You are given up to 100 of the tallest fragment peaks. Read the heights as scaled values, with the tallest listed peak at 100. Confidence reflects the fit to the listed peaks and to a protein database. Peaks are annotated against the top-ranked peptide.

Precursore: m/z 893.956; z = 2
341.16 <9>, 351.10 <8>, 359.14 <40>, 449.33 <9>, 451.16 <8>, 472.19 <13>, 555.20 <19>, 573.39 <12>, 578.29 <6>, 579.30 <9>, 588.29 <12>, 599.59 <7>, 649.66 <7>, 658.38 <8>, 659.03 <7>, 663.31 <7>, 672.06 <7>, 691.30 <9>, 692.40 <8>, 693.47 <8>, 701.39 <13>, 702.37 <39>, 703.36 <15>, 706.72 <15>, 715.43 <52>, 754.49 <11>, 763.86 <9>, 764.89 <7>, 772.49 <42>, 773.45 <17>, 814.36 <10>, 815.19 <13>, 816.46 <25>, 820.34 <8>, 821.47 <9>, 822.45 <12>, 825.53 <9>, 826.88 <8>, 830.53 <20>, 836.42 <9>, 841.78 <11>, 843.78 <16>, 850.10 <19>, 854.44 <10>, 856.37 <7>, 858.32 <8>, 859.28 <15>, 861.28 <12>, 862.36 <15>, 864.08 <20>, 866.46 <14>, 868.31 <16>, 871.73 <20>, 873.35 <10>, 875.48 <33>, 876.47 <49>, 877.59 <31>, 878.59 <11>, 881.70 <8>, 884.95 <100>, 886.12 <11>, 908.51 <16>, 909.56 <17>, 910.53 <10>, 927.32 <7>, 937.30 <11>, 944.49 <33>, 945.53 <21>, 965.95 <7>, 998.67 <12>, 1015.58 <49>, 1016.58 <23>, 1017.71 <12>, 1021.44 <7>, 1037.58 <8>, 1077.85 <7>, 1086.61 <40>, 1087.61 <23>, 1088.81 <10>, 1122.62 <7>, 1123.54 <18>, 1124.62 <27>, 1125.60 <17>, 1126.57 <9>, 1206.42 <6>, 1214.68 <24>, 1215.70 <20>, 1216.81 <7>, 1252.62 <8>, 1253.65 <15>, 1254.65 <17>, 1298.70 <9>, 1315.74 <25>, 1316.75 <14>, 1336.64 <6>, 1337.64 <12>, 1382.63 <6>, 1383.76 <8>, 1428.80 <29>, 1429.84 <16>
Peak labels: 588.29 -> y5, 702.37 -> y6 +N, 830.53 -> y7 +K, 944.49 -> y8 +N, 1015.58 -> y9 +A, 1086.61 -> y10 +A, 1214.68 -> y11 +Q, 1315.74 -> y12 +T, 658.38 -> y12(2+), 1428.80 -> y13 +L, 472.19 -> b4, 573.39 -> b5 +T, 701.39 -> b6 +Q, 1298.70 -> y12-NH3, 341.16 -> b3-H2O, 754.49 -> b7-H2O, 825.53 -> b8-H2O, 359.14 -> b3 or y3, 772.49 -> b7 or y14(2+), 884.95 -> prec-H2O(2+), 703.36 -> y6+i, 945.53 -> y8+i, 1016.58 -> y9+i, 1087.61 -> y10+i, 1215.70 -> y11+i, 1316.75 -> y12+i, 1429.84 -> y13+i
Putative peptide: (+57.02)-VSDLTQAANKNNDALR [60%] / VSD(+57.02)LTQAANKNNDALR [10%] / none of these [30%]
Same sequence; the site is what is uncertain.

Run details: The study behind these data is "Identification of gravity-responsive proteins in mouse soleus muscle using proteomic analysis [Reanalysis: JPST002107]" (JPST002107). The biological material was derived from Mus musculus. The sample: strain: C57BL/6J; material: soleus muscle; treatment: hindlimb unloading. The peptides result from digestion with trypsin. Acquisition was done on LTQ Orbitrap Elite. The fragment scans are low resolution (about ±0.5 m/z).